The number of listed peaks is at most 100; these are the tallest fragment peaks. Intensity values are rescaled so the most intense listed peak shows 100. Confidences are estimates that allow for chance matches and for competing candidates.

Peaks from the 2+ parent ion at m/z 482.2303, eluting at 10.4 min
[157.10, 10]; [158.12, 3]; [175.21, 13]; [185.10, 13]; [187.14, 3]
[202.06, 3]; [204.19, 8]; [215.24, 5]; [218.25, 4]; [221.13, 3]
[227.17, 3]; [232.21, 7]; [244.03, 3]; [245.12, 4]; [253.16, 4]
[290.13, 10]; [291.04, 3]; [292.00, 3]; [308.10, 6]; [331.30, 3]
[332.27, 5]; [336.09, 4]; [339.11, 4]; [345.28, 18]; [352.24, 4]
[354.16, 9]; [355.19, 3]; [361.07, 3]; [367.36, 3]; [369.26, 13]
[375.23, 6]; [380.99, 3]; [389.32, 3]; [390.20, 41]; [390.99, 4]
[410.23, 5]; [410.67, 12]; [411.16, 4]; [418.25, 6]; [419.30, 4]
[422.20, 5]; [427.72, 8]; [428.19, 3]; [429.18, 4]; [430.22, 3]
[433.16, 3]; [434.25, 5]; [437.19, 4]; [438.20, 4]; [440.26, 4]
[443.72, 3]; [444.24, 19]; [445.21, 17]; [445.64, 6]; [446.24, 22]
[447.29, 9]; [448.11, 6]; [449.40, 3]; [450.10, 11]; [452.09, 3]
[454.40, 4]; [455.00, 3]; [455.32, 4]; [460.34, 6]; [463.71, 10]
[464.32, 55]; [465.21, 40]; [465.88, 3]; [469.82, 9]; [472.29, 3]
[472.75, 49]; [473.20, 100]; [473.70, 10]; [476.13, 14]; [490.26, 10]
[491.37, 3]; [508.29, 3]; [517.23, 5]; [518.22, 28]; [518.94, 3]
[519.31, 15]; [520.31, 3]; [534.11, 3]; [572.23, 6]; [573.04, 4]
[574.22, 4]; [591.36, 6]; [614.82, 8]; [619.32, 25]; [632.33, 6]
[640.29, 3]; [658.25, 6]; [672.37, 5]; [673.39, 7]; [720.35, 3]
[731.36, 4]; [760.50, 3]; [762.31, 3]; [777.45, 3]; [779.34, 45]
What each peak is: y2+ +GK 204.19, y3+ +Q 332.27, y5+ +GE 518.22, y6+ +T 619.32, y7+ +C[Carbamidomethyl] 779.34, y7++ 390.20, b2+ +AL 185.10, b3+ +C[Carbamidomethyl] 345.28, b4+ +T 446.24, b6+ +GE 632.33, y2-NH3+ 187.14, y4-NH3+ 444.24, y7-NH3+ 762.31, b4-H2O+ 428.19, a2+ 157.10, parent-H2O++ 473.20, b4+ isotope 447.29
Peptide: ALC[Carbamidomethyl]TGEQGK
How sure: 95%
Explained intensity: 38%
Backbone bonds with an ion: 5 of 8
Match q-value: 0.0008
Taxon: Prymnesium parvum
Stretches of unproven order: A1-L2, G5-E6, G8-K9

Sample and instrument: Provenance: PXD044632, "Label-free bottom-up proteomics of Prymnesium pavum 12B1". The biological source of the sample is Prymnesium parvum. Sample details: strain: 12B1; material: lyophilized cell pellet; extract: tryptic peptides (urea/SDS lysate). Proteins were cut into peptides with trypsin. Recorded with CID fragmentation (instrument: Orbitrap Fusion). Fragment masses are of low resolution, good to about 0.5 m/z.